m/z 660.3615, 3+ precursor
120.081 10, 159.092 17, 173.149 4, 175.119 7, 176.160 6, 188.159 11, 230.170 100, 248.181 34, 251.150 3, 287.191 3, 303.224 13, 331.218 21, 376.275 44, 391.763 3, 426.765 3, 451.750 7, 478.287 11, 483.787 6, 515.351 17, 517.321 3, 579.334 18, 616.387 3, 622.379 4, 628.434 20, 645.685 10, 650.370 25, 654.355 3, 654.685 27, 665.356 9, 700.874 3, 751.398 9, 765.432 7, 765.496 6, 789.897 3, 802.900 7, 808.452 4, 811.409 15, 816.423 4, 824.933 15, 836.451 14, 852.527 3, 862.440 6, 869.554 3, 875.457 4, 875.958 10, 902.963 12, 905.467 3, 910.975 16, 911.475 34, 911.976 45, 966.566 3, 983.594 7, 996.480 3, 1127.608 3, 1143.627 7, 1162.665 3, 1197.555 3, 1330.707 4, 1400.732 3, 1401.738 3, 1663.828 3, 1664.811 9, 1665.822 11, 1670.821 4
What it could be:
1. (+229.16)-TFTAWC(+57.02)NSHLRK(+229.16), 99%
Calculated mass: 1978.0613 Da
Precursor error: +0.7 ppm
Explained intensity: 61%
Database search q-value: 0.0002
Interpreted peaks: 230.170 (cleaved tag), 376.275 (y1), 654.685 (prec-NH3³⁺), 650.370 (b4), 331.218 (b1), 628.434 (y3-NH3), 579.334 (b3), 159.092 (Imm-W), 515.351 (y2-NH3), 824.933 (y11²⁺), 836.451 (b5), 303.224 (a1), 478.287 (b2), 120.081 (Imm-F), 751.398 (y10²⁺), 665.356 (y8²⁺), 983.594 (y6), 1143.627 (y7), 483.787 (y6-NH3²⁺), 765.496 (y4-NH3), 808.452 (a5), 816.423 (y11-NH3²⁺), 622.379 (a4), 1401.738 (y9 iso1), 1197.555 (b8), 426.765 (y5-NH3²⁺), 852.527 (y5-NH3), 391.763 (y4²⁺), 1400.732 (y9), 996.480 (b6), 700.874 (y9²⁺), 251.150 (internal-HL), 654.355 (prec-H2O³⁺), 966.566 (y6-NH3), 869.554 (y5)

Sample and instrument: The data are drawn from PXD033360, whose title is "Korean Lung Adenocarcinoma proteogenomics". The biological source of the sample is Homo sapiens. Sample details: material: lung tissue; clinical group: never-smoker lung adenocarcinoma without EGFR or ALK alteration; extract: tryptic peptides, high-pH reversed-phase fraction, global proteome; fraction: 24. Proteolysis was carried out with trypsin. Fragmentation by HCD; spectra measured on Q Exactive.